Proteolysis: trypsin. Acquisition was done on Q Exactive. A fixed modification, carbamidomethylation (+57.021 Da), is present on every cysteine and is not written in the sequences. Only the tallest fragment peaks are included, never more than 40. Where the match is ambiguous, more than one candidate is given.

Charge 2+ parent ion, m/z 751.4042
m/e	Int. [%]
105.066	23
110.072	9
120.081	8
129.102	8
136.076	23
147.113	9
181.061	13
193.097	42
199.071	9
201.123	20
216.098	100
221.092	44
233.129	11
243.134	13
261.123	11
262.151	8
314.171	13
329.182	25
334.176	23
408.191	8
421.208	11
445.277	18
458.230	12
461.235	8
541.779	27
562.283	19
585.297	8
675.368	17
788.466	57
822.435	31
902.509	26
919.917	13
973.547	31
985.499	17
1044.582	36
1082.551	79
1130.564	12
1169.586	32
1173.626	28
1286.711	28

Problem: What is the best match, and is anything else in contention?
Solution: SQLEAANPFVNLAK
Certainty: near certain, 99%

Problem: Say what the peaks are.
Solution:
216.098 → b2
788.466 → y7
1044.582 → y10
973.547 → y9
1286.711 → y12
1173.626 → y11
902.509 → y8
329.182 → b3
201.123 → y2-NH3
445.277 → y4
243.134 → internal LE
314.171 → internal LEA
199.071 → b2-NH3
147.113 → y1
129.102 → y1-H2O
120.081 → imm(F)
Looks chimeric with: GYLSPYFITNAEK, 2+, precursor 751.88. Ions: b2 221.092, b3 334.176, b4 421.208, y4 461.235, y5 562.283, y6 675.368, y7 822.435, y8 985.499, y9 1082.551, y10 1169.586